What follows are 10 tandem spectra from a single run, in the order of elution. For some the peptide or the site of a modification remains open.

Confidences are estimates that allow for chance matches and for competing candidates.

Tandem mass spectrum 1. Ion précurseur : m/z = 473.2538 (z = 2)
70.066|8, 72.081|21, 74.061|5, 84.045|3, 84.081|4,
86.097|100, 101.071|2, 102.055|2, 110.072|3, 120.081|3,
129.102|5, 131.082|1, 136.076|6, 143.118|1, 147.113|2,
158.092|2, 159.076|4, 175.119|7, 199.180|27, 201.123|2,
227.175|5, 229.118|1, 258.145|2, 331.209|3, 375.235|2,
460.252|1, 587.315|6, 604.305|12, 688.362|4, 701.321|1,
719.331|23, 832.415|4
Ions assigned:
- immonium L/I, 86.10
- immonium V, 72.08
- immonium P, 70.07
- y1, 175.12
- y5, 587.32
- a1, 74.06
- y6, 688.36
- b2, 159.08
- internal VT, 201.12
- y3, 375.24
- y1-NH3, 158.09
- b3, 258.15
- a2, 131.08
Suggested sequence: TGVTPDSLR
Posterior probability: 0.75

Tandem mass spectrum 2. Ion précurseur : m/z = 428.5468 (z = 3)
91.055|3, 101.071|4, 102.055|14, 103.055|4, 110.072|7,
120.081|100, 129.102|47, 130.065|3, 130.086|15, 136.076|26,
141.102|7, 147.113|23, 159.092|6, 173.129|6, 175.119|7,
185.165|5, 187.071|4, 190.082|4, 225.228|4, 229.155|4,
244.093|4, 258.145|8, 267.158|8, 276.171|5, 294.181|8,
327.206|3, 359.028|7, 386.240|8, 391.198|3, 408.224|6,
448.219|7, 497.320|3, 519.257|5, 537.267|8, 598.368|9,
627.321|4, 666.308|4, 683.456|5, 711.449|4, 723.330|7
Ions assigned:
- immonium F, 120.08
- y1-H2O, 129.10
- y1, 147.11
- y1-NH3, 130.09
- immonium E, 102.06
- y2, 294.18
- y4, 537.27
- y6, 723.33
- b3, 448.22
- y3, 408.22
- y4-H2O, 519.26
- y2-H2O, 276.17
- internal EN, 244.09
- y5, 666.31
- internal GE, 187.07
- y3-NH3, 391.20
Suggested sequence: (cam)-FKDLGEENFK
Posterior probability: 0.75
Could also be: FKD(cam)LGEENFK (confidence 0.05)
Organism: Homo sapiens

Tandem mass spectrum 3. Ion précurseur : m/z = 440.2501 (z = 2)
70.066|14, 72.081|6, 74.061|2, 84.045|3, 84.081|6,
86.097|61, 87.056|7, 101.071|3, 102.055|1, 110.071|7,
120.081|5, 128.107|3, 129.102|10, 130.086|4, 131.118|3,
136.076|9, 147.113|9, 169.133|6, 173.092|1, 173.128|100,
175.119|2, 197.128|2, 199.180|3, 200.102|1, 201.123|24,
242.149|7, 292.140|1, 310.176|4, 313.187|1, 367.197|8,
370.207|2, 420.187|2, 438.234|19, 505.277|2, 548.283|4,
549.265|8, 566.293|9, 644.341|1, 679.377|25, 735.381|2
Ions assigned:
- a2, 173.13
- immonium L/I, 86.10
- y6, 679.38
- b2, 201.12
- y4, 438.23
- y1-H2O, 129.10
- y5, 566.29
- y1, 147.11
- immonium Y, 136.08
- y5-NH3, 549.27
- y3, 367.20
- internal LQ, 242.15
- immonium K-NH3, 84.08
- y2, 310.18
- y1-NH3, 130.09
- immonium Q, 101.07
- immonium Q-NH3, 84.05
- internal QAGY, 420.19
- internal LQAG, 370.21
- internal QA, 200.10
- internal LQA, 313.19
Suggested sequence: SLLQAGYK
Posterior probability: 0.99
Modified residues: none; Theoretical neutral mass: 878.4862 Da; Mass error: -0.6 ppm; Organism: Homo sapiens; Residues whose order the peaks leave open: S1-L2

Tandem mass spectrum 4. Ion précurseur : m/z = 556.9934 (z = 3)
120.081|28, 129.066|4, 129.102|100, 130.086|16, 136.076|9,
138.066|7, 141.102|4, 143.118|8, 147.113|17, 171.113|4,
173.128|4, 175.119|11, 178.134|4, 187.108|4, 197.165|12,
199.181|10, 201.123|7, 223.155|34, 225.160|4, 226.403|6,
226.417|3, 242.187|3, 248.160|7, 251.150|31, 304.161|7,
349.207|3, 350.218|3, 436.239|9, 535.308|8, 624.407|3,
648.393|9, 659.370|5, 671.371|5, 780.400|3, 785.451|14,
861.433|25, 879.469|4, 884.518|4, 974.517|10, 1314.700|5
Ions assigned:
- y1-H2O, 129.10
- y1, 147.11
- y1-NH3, 130.09
- y7, 785.45
- y6, 648.39
- y4, 436.24
- y5, 535.31
- y2, 248.16
- y13, 1314.70
- b9, 884.52
- b2-NH3, 225.16
- b2, 242.19
- internal HLV, 350.22
- y3, 349.21
Suggested sequence: KLLSGGNTLHLVSTTK
Posterior probability: 0.99
Modified residues: none; Theoretical neutral mass: 1667.9570 Da; Mass error: +0.8 ppm; Organism: Homo sapiens; Residues whose order the peaks leave open: K1-L2, S4-L9

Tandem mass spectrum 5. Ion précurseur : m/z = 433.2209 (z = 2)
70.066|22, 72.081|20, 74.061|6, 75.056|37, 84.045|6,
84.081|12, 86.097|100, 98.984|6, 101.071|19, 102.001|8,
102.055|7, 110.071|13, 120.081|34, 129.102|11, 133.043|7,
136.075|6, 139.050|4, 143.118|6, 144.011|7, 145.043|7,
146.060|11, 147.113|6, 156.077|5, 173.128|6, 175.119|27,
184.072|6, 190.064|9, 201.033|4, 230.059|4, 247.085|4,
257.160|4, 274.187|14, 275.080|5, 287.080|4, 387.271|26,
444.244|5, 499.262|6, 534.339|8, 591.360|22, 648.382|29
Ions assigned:
- immonium L/I, 86.10
- immonium F, 120.08
- y6, 648.38
- y1, 175.12
- y3, 387.27
- y5, 591.36
- immonium V, 72.08
- y2, 274.19
- a1, 190.06
- y4, 534.34
- immonium C(cam), 133.04
- b2, 275.08
- y2-NH3, 257.16
- a2, 247.09
Suggested sequence: (cam)-C(cam)GGFLVR
Posterior probability: 0.90
Modified residues: carbamidomethylation on the N-terminus and carbamidomethylation on C1; Theoretical neutral mass: 864.4276 Da; Mass error: -0.4 ppm; Organism: Homo sapiens; Residues whose order the peaks leave open: none

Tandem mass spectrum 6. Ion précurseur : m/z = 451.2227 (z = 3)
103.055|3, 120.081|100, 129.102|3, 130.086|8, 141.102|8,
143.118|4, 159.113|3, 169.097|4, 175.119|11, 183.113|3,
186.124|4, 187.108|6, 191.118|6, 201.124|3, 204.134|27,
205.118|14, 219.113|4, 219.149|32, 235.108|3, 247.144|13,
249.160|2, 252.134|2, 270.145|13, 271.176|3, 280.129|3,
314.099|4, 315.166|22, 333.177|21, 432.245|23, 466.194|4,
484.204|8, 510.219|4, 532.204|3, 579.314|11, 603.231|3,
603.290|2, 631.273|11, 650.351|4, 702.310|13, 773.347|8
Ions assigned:
- immonium F, 120.08
- y4, 432.25
- y5, 579.31
- b6, 773.35
- y1-NH3, 130.09
- y1-H2O, 129.10
- b10++, 603.29
Suggested sequence: C(cam)K(glut)DGVVFGVEK
Posterior probability: 0.25

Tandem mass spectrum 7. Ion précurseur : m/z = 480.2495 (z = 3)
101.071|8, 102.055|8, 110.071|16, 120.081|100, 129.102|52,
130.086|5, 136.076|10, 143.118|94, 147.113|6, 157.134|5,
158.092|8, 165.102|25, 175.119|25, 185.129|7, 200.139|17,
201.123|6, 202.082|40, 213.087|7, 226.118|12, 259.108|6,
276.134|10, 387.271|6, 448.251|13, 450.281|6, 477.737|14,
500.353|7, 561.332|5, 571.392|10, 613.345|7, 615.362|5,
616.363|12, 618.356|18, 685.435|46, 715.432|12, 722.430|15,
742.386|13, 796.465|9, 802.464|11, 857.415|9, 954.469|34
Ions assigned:
- immonium F, 120.08
- a1, 143.12
- internal SN, 202.08
- y7, 954.47
- y1, 175.12
- y7++, 477.74
- y5, 742.39
- immonium Y, 136.08
- y6, 857.42
- immonium E, 102.06
- y1-NH3, 158.09
- y4, 613.35
- internal PD, 213.09
- y3, 450.28
Suggested sequence: (cam)-ISNIPDEYFKR
Posterior probability: 0.45

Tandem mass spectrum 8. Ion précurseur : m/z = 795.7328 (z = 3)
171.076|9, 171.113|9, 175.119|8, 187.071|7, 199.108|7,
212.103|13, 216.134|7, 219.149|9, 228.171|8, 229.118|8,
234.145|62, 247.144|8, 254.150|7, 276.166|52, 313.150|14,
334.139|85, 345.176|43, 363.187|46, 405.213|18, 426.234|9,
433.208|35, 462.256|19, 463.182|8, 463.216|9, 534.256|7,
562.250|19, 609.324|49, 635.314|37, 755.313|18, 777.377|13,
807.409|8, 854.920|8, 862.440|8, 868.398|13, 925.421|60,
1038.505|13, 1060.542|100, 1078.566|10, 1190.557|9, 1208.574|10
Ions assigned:
- y9, 1060.54
- b8, 925.42
- y2, 276.17
- y5, 635.31
- b6, 755.31
- internal PTN, 313.15
- b7, 868.40
- b9, 1038.51
- b11-H2O, 1208.57
- b8++, 463.22
- internal PTNI, 426.23
- y1, 175.12
- y7, 862.44
Suggested sequence: VVH(cam)C(cam)SDLGLTSVPTNIPFDTR
Posterior probability: 0.20
Could also be: (cam)-VVHC(cam)SDLGLTSVPTNIPFDTR (confidence 0.10)

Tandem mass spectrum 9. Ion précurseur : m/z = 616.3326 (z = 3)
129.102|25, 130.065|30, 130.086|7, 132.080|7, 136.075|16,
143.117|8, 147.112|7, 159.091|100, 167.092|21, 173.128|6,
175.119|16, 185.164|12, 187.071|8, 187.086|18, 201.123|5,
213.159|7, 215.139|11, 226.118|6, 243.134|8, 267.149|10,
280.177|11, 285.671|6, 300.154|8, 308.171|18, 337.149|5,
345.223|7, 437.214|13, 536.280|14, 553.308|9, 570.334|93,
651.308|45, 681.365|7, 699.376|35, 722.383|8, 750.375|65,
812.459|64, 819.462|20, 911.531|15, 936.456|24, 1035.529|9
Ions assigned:
- immonium W, 159.09
- y5, 570.33
- b6, 750.38
- y7, 812.46
- b5, 651.31
- y6, 699.38
- b7, 936.46
- a1, 167.09
- b2, 308.17
- y1, 175.12
- y8, 911.53
- b4, 536.28
- b3, 437.21
- internal VI-CO, 185.16
- a2, 280.18
- internal LE-CO, 215.14
- y5-NH3, 553.31
- b8, 1035.53
- internal LE, 243.13
- a6, 722.38
- y3, 345.22
- internal VI, 213.16
- y6-H2O, 681.37
- y5++, 285.67
- internal PQ, 226.12
Suggested sequence: (cam)-HLEVDVWVIEPQGLR
Posterior probability: 0.35
Could also be: H(cam)LEVDVWVIEPQGLR (confidence 0.35)

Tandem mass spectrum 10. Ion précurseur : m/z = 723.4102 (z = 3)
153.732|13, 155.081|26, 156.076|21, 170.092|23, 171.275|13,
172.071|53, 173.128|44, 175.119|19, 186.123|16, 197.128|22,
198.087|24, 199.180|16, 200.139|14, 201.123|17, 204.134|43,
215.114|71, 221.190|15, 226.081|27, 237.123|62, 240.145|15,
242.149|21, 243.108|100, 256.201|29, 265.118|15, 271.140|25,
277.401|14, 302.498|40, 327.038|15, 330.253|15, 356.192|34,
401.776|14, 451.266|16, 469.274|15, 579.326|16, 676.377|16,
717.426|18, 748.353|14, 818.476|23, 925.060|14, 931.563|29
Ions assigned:
- b2, 243.11
- a2, 215.11
- b1, 172.07
- y2, 204.13
- b3, 356.19
- y9, 931.56
- b2-NH3, 226.08
- y8, 818.48
- y7, 717.43
- y2-H2O, 186.12
- internal LQNI, 469.27
Suggested sequence: (cam)-NALQNIILYHLTPGVFIGK
Posterior probability: 0.40

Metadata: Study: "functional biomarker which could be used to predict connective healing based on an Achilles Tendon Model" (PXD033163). In terms of species, the sample is from Homo sapiens. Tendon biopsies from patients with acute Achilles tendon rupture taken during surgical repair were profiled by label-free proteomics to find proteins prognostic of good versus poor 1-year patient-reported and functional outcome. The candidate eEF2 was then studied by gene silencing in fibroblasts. Experimental condition: material: Achilles tendon biopsy; clinical group: acute Achilles tendon rupture; method: C18 nanoLC, Q Exactive HF, data-dependent HCD. Enzymatic digestion was performed using trypsin. Note that fragmentation was by HCD.